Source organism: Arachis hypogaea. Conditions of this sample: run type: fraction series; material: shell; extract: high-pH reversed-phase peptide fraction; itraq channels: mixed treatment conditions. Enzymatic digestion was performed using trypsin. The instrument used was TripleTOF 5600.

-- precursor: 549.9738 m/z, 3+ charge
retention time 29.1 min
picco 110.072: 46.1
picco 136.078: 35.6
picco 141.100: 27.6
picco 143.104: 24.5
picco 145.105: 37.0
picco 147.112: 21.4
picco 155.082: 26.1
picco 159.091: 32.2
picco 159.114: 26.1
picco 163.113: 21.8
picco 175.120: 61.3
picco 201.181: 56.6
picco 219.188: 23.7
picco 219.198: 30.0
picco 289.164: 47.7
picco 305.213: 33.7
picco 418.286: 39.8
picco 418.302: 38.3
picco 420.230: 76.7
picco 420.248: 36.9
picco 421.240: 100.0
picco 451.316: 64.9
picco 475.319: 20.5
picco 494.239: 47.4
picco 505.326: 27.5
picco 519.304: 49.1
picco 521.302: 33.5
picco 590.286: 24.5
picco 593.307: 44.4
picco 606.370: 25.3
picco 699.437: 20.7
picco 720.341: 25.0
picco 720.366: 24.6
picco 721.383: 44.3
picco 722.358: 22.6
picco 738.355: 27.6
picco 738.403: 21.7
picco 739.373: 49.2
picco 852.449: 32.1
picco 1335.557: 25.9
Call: [iTRAQ8plex]-LSTMDPFTK[iTRAQ8plex]
Conf.: probable
PTMs: an iTRAQ 8-plex tag on the N-terminus and an iTRAQ 8-plex tag on K9 | Formula: C60[13C]14H122N16[15N]2O21S | Monoisotopic mass: 1646.9163 Da | Measured neutral mass: 1646.900 Da | Order not fixed by the main ion series: M4-D5, F7-T8
Fragment annotation:
305.213,whole tag
418.302,b1
451.316,y1
505.326,b2
606.370,b3
699.437,y3
852.449,b5